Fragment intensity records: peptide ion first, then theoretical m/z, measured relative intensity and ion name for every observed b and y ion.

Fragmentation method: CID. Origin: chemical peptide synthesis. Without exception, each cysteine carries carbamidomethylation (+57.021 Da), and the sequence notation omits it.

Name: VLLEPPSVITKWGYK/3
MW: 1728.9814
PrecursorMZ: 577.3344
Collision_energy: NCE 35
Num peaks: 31
213.160 61 b2
277.142 1 y4++
310.176 1 y2
326.244 18 b3
341.190 1 y5++
367.198 1 y3
448.255 1 y7++
455.286 37 b4
497.790 1 y8++
541.306 1 y9++
552.339 1 b5
553.277 1 y4
589.832 2 y10++
638.358 327 y11++
649.392 1 b6
681.372 1 y5
702.880 189 y12++
736.424 1 b7
759.422 999 y13++
782.420 1 y6
792.445 1 b14++
815.964 44 y14++
835.492 1 b8
895.504 1 y7
948.576 1 b9
994.572 1 y8
1049.624 1 b10
1081.604 1 y9
1177.719 1 b11
1178.657 1 y10
1275.710 1 y11

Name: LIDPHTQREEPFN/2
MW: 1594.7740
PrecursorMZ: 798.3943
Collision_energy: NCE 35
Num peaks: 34
227.175 1 b2
280.129 11 y2
339.184 1 b6++
342.202 14 b3
377.182 113 y3
396.188 2 y6++
403.214 1 b7++
460.217 1 y7++
481.264 2 b8++
506.225 9 y4
545.786 7 b9++
576.314 22 b5
579.270 96 y9++
610.307 96 b10++
627.797 999 y10++
635.267 3 y5
658.833 48 b11++
677.362 34 b6
685.310 103 y11++
732.367 203 b12++
741.852 24 y12++
791.368 15 y6
805.420 8 b7
919.427 37 y7
961.521 14 b8
1020.474 109 y8
1090.564 28 b9
1157.533 13 y9
1219.607 244 b10
1254.586 46 y10
1316.659 1 b11
1369.613 16 y11
1463.728 2 b12
1482.697 1 y12

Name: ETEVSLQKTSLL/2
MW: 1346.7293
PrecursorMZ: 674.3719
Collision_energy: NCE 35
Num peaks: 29
231.098 26 b2
245.186 163 y2
332.218 42 y3
345.213 1 y6++
360.140 123 b3
433.266 110 y4
445.271 5 y8++
458.243 27 b8++
459.209 144 b4
494.806 18 y9++
508.767 20 b9++
546.241 75 b5
552.283 146 b10++
559.327 136 y10++
561.361 554 y5
608.825 999 b11++
609.851 83 y11++
659.325 160 b6
689.419 403 y6
787.383 263 b7
802.503 291 y7
889.535 852 y8
915.478 153 b8
988.604 185 y9
1016.526 174 b9
1103.558 363 b10
1117.646 89 y10
1216.642 71 b11
1218.694 2 y11

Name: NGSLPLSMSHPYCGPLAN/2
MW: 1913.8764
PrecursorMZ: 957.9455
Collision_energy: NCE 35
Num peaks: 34
317.182 1 y3
372.188 33 b4
414.235 35 y4
469.241 5 b5
471.256 86 y5
582.325 38 b6
631.287 138 y6
667.287 4 y12++
669.357 30 b7
722.821 28 b13++
772.355 531 y14++
794.350 15 y7
799.858 24 b15++
800.397 53 b8
828.897 153 y15++
856.400 418 b16++
872.413 38 y16++
887.429 34 b9
891.919 999 b17++
900.924 39 y17++
1024.488 230 b10
1028.462 89 y9
1115.494 159 y10
1121.541 6 b11
1246.534 122 y11
1284.604 235 b12
1333.566 235 y12
1444.635 185 b13
1446.650 30 y13
1501.656 117 b14
1543.703 616 y14
1598.709 1 b15
1656.787 22 y15
1711.793 9 b16

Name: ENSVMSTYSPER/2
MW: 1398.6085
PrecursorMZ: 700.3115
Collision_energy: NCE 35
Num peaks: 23
244.093 37 b2
304.162 10 y2
331.125 37 b3
401.214 628 y3
430.193 69 b4
488.246 877 y4
535.253 17 y9++
561.234 119 b5
578.769 19 y10++
635.790 22 y11++
648.266 35 b6
651.310 440 y5
749.313 53 b7
752.357 425 y6
839.389 999 y7
912.377 121 b8
970.430 968 y8
999.409 126 b9
1069.498 139 y9
1096.462 2 b10
1156.530 133 y10
1225.504 24 b11
1270.573 4 y11